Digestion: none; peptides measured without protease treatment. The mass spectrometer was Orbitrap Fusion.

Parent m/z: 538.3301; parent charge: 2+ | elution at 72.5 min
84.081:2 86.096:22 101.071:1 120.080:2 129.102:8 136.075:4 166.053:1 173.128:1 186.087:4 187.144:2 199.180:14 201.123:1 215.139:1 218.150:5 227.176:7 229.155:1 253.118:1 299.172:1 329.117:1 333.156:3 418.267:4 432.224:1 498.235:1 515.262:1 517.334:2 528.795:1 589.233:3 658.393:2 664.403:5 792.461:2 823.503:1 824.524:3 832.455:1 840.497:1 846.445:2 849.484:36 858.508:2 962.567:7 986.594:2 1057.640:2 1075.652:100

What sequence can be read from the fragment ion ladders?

In neutral form, the 2+ precursor at m/z 538.3301 has a mass of 1074.646 Da.

y series (read from the C-terminus; start 19.018, water plus a proton):
y2 218.150: +199.132 = a mass that would fit A + K
y4 418.267: +200.117 = a mass that would fit L/I + S, or T + V
y5 517.334: +99.067 = V
y6 664.403: +147.069 = F
y7 792.461: +128.058 = Q
y8 849.484: +57.023 = G
y9 962.567: +113.083 = L/I
MH+ exceeds the last y ion by 113.09, corresponding to L/I

b ladder, read from the N-terminal end, beginning with a proton (1.007):
b2 227.176: +226.169 = a mass that would fit L/I + L/I
b? 658.393: +431.217 = a gap (residues unknown)
b? 858.508: +200.115 = a mass that would fit L/I + S, or T + V
Gap from the last b ion to MH+ - H2O: 199.13 = a mass that would fit A + K

What the steps support is LLGQFV[gap 200.115][gap 199.132]; they leave the rest open. L is written for L/I.

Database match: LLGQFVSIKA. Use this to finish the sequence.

SI weighs 200.116, for the gap of 200.115.
KA weighs 199.132, for the gap of 199.132.
Its calculated mass is 1074.644 Da, and the precursor gives 1074.646.

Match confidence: 99%
Identified fragments: 1075.652 (parent), 849.484 (y8), 86.096 (L/I immonium), 199.180 (a2), 227.176 (b2), 962.567 (y9), 218.150 (y2), 664.403 (y6), 418.267 (y4), 186.087 (GQ internal), 333.156 (GQF internal), 84.081 (K-NH3 immonium), 858.508 (b8), 517.334 (y5), 658.393 (b6), 792.461 (y7), 120.080 (F immonium), 840.497 (b8-H2O), 299.172 (LGQ internal), 832.455 (y8-NH3), 201.123 (y2-NH3), 101.071 (Q immonium), 432.224 (GQFV internal)